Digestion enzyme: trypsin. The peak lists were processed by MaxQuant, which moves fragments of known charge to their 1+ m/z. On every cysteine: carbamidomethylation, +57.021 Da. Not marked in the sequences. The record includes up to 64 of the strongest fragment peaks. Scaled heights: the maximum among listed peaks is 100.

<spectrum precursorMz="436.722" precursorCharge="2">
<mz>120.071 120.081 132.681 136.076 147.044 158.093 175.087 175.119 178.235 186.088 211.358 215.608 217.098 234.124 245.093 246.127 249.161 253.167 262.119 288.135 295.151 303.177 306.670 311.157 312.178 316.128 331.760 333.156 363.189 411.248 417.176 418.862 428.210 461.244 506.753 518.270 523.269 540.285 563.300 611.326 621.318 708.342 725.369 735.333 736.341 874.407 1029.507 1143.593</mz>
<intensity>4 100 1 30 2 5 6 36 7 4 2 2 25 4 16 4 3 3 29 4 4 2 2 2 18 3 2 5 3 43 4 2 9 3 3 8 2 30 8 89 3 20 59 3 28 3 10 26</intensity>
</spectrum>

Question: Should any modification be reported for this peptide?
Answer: Nope.

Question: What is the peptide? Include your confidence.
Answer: FNAEVHR - 0.99

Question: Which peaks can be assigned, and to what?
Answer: F immonium (120.081), y5 (611.326), y6 (725.369), y3 (411.248), y1 (175.119), y4 (540.285), b2 (262.119), y6-NH3 (708.342), y2 (312.178), b2-NH3 (245.093), precursor-NH3^2 (428.210), y1-NH3 (158.093), b3 (333.156), a2 (234.124), y2-NH3 (295.151), int NA (186.088), y6^2 (363.189), b3-NH3 (316.128)

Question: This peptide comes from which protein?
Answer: Large ribosomal subunit protein uL18 (LOC118262797, A0A2H1W0H4, Spodoptera frugiperda), residues 190 to 196; it is shared, with other genes numbering 1.

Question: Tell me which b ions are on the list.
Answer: b2 and b3.

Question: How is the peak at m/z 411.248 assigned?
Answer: m/z 411.248 corresponds to y3, i.e. the last 3 residues (VHR), charge 1+.